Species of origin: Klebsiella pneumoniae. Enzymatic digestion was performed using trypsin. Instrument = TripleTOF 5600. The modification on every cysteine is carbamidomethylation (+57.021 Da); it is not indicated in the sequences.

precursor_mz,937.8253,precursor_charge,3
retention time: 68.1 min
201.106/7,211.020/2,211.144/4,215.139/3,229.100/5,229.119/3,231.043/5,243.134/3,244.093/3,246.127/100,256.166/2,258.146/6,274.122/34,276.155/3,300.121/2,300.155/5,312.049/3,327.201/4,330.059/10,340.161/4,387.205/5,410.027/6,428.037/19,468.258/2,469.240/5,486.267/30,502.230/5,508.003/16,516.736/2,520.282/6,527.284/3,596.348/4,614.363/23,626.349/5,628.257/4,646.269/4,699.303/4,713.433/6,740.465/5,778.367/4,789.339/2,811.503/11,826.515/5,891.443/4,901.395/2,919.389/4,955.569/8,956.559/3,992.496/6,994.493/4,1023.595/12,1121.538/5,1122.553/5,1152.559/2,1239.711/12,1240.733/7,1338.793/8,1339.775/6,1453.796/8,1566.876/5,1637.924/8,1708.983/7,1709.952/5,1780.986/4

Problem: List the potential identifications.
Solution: CIIDSSGDALAAALDVGNIELVKPNQK
Confidence in the match: almost certain, 99%

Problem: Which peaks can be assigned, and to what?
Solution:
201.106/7 unknown,211.020/2 unknown,211.144/4 unknown,215.139/3 internal-IE-CO,229.100/5 unknown,229.119/3 internal-ID,231.043/5 unknown,243.134/3 internal-IE,244.093/3 internal-GDA,246.127/100 a2,256.166/2 internal-ALA,258.146/6 y2-NH3,274.122/34 b2,276.155/3 unknown,300.121/2 unknown,300.155/5 internal-DAL,312.049/3 unknown,327.201/4 internal-ALAA,330.059/10 unknown,340.161/4 internal-PNQ,387.205/5 b3,410.027/6 unknown,428.037/19 unknown,468.258/2 y4-H2O,469.240/5 y4-NH3,486.267/30 y4,502.230/5 b4,508.003/16 unknown,516.736/2 unknown,520.282/6 unknown,527.284/3 unknown,596.348/4 unknown,614.363/23 y5,626.349/5 unknown,628.257/4 unknown,646.269/4 unknown,699.303/4 unknown,713.433/6 y6,740.465/5 unknown,778.367/4 unknown,789.339/2 unknown,811.503/11 unknown,826.515/5 y7,891.443/4 unknown,901.395/2 unknown,919.389/4 b9,955.569/8 y8,956.559/3 unknown,992.496/6 unknown,994.493/4 unknown,1023.595/12 unknown,1121.538/5 unknown,1122.553/5 unknown,1152.559/2 unknown,1239.711/12 y11,1240.733/7 unknown,1338.793/8 y12,1339.775/6 unknown,1453.796/8 y13,1566.876/5 y14,1637.924/8 y15,1708.983/7 y16,1709.952/5 unknown,1780.986/4 unknown

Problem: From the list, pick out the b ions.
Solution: b2, b3, b4 and b9.

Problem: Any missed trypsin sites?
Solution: None were missed.

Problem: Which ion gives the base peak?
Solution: The identity of the m/z 246.127 peak is a2: the first 2 residues (CI), charge 1+, minus CO.

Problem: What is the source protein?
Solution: Phosphofructokinase (pfkB, A0A377XYR9), residues 163 to 189; number of other genes with the same peptide: 5.